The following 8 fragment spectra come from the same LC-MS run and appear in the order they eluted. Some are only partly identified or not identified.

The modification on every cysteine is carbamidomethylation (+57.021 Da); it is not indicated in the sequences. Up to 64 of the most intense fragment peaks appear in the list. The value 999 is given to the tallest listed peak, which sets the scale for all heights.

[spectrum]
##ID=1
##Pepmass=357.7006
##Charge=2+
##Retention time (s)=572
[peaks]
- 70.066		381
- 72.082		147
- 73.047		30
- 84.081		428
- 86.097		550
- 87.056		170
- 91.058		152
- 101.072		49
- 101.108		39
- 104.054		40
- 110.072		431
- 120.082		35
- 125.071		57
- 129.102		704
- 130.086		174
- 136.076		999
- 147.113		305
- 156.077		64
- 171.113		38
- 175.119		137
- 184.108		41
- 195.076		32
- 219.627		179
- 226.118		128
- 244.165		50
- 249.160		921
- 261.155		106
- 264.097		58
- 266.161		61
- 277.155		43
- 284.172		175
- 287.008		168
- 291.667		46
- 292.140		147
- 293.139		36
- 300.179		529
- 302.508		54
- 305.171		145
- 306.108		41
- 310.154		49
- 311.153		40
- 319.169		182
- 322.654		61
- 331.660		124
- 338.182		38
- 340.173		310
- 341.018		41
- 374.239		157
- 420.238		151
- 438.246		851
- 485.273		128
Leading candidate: no peptide assigned

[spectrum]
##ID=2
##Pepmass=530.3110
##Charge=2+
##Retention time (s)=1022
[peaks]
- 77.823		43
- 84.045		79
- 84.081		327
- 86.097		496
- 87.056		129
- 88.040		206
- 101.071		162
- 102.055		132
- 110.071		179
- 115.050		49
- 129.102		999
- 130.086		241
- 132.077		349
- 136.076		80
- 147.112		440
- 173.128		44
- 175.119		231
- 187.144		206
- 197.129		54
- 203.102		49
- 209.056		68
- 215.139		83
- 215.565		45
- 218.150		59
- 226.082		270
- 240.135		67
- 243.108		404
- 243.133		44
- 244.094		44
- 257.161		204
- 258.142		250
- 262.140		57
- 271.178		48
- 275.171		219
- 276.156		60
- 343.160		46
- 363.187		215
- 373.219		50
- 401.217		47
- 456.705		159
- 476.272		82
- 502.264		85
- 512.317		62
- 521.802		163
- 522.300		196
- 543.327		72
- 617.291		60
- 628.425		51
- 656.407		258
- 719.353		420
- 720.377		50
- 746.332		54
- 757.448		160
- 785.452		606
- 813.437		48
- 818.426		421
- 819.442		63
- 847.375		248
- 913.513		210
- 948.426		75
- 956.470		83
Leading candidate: none found

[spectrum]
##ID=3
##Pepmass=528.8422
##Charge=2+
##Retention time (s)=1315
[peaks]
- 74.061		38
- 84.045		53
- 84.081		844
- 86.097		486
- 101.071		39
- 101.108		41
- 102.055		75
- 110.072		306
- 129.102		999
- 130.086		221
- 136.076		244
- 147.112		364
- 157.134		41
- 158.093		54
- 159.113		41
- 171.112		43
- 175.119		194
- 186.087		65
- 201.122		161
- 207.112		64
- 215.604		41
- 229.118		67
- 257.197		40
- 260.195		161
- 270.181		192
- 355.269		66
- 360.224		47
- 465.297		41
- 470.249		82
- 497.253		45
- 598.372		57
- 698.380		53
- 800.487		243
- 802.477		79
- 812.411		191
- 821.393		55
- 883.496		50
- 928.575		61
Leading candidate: KKGLQEILK
ID confidence: leaning, 80%
Peak assignments:
| m/z | ion |
|---|---|
| 84.05 | Imm-E-H2O |
| 84.08 | Imm-K-NH3 |
| 86.10 | Imm-L/I |
| 101.07 | Imm-Q |
| 101.11 | a1 |
| 102.06 | Imm-E |
| 129.10 | y1-H2O |
| 130.09 | y1-NH3 |
| 147.11 | y1 |
| 257.20 | b2 |
| 260.20 | y2 |
| 355.27 | y3-H2O |
| 800.49 | y7 |
| 928.58 | y8 |

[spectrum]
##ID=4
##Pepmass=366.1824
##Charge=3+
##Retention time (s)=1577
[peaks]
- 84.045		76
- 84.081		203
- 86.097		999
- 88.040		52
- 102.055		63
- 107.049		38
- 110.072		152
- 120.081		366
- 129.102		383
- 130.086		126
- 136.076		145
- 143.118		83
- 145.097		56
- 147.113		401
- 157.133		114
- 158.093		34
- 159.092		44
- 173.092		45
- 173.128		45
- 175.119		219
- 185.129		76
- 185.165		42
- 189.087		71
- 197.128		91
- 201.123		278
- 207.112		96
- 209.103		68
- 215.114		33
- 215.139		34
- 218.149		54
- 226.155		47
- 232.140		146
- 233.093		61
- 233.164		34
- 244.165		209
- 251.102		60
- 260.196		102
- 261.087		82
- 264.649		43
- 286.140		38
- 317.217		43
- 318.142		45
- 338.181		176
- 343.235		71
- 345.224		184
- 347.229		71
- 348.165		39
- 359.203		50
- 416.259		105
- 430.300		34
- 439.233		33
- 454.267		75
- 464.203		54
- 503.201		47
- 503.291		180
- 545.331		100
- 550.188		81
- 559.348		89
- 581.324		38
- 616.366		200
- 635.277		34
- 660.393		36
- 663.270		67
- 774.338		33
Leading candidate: no reliable match

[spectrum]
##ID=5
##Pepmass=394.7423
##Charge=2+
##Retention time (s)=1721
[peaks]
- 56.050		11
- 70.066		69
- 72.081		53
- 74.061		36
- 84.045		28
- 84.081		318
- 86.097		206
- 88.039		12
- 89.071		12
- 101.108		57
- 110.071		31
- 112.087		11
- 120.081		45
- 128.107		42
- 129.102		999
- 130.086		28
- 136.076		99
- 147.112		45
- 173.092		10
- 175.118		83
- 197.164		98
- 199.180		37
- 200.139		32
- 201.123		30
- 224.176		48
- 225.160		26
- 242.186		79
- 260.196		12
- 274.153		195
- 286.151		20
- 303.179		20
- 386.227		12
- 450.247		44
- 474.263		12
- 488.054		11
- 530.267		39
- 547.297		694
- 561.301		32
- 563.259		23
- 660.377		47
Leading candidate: none found

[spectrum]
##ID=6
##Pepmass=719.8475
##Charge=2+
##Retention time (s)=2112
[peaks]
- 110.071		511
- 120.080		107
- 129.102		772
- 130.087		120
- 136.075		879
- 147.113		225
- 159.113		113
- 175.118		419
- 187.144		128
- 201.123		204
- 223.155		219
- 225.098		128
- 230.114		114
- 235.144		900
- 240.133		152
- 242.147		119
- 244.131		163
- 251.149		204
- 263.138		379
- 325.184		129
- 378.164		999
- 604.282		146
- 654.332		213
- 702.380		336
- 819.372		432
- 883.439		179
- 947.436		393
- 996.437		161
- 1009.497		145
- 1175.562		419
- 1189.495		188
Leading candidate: no peptide assigned

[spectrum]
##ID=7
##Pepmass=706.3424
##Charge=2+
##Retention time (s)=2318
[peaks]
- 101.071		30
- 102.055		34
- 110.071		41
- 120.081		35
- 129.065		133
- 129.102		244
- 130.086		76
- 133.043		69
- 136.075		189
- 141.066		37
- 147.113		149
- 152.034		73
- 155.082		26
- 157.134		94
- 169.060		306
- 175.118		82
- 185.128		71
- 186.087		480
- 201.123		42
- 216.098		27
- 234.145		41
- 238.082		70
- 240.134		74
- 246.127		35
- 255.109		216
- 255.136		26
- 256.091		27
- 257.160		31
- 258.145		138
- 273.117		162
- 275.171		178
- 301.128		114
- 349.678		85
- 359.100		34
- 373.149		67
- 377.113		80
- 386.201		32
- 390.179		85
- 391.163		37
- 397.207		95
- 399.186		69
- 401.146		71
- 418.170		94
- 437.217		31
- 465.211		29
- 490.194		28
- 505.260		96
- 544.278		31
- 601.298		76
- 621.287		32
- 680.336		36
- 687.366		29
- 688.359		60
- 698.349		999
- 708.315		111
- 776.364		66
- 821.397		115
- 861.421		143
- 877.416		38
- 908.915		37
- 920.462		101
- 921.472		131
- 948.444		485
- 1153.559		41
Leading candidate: none found

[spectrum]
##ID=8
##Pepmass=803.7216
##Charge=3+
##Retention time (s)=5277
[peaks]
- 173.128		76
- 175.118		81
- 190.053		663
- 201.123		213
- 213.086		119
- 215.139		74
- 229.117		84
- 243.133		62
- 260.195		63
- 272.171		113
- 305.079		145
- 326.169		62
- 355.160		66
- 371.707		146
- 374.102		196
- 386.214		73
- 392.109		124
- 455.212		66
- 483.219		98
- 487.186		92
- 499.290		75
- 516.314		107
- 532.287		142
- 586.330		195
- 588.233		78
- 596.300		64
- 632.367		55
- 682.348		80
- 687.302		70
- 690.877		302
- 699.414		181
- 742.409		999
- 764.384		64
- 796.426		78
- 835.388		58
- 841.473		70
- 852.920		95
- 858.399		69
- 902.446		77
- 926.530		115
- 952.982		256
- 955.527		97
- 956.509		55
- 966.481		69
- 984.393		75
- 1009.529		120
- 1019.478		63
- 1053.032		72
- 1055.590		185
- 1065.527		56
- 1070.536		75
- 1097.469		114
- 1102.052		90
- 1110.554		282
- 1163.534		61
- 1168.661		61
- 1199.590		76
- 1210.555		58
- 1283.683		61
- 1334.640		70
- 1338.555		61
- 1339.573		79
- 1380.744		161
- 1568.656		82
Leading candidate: unassigned

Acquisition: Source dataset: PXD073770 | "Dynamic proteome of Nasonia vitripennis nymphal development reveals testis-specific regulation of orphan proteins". Derived from Nasonia vitripennis. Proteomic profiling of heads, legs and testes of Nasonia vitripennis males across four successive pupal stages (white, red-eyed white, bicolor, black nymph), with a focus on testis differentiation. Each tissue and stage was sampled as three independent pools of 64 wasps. Digestion: trypsin. Analysis was carried out on Q Exactive HF.